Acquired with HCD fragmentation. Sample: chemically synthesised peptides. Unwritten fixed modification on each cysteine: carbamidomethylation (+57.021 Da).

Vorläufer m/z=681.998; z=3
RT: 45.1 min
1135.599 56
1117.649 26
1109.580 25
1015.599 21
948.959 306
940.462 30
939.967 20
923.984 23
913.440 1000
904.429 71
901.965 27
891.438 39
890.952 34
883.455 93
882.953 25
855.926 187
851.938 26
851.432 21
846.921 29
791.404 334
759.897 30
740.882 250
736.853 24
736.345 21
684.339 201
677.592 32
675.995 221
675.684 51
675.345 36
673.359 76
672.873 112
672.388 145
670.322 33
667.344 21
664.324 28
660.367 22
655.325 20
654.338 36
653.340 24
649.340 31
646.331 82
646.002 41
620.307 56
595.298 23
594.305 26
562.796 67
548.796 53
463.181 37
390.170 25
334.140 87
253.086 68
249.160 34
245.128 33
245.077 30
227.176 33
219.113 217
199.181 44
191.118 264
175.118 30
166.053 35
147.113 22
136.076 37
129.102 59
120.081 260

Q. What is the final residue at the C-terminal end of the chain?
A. Arginine, written R.

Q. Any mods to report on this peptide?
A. No, nothing to report.

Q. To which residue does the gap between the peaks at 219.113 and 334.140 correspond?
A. The gap amounts to 115.027; the matching residue is aspartate (D) at residue mass 115.027.

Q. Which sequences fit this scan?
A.
* FADETLQDTTLRYWER - confident

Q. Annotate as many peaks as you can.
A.
y(1) 175.118
y(8)++ 562.796
y(9)++ 620.307
y(10)++ 684.339
y(11)++ 740.882
y(12)++ 791.404
y(13)++ 855.926
y(14)++ 913.440
y(15)++ 948.959
b(2) 219.113
b(3) 334.140
b(4) 463.181
y(13)-H2O++ 846.921
y(14)-H2O++ 904.429
a(2) 191.118
precursor-H2O+++ 675.995
int(DE) 245.077
Imm-F 120.081
Imm-Y 136.076

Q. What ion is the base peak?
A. m/z: 913.440 | Ion: y(14)++ | Description: the last 14 residues (DETLQDTTLRYWER), charge 2+

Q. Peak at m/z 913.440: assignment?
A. m/z 913.440 is assigned as y(14)++, that is, the last 14 residues (DETLQDTTLRYWER), charge 2+.

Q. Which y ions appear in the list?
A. y1, y8, y9, y10, y11, y12, y13, y14 and y15.